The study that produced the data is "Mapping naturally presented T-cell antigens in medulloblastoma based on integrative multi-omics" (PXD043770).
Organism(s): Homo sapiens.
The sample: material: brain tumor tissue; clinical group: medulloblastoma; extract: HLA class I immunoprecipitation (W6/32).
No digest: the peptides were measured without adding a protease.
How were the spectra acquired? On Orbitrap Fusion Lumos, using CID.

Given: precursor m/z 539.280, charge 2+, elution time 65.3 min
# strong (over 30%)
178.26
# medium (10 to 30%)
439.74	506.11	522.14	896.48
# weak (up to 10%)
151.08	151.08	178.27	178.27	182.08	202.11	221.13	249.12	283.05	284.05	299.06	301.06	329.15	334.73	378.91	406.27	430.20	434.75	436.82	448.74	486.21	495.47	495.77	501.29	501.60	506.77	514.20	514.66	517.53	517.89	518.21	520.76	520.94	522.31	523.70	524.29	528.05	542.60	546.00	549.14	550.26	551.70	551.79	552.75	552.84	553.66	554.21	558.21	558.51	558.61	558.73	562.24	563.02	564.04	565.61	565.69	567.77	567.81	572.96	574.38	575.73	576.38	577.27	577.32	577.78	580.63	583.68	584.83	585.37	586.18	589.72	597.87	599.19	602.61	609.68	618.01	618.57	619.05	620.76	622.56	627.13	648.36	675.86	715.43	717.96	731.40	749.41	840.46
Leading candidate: HHLLFTFY
Certainty: 0.95
Next best: none found
PTMs: none
Theoretical neutral mass: 1076.5444 Da
Explained intensity: 22%
Backbone bonds with an ion: 4 of 7
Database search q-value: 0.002
Neutral mass: 1076.545 Da
Residues the ladder does not order: H1-L4
Marked peaks: b7-H2O^2 at 439.74; b7 at 896.48; b6 at 749.41; b7^2 at 448.74; b6-H2O at 731.40; b5 at 648.36; y2 at 329.15; b4 at 501.29; y4 at 577.27; y1 at 182.08; y3 at 430.20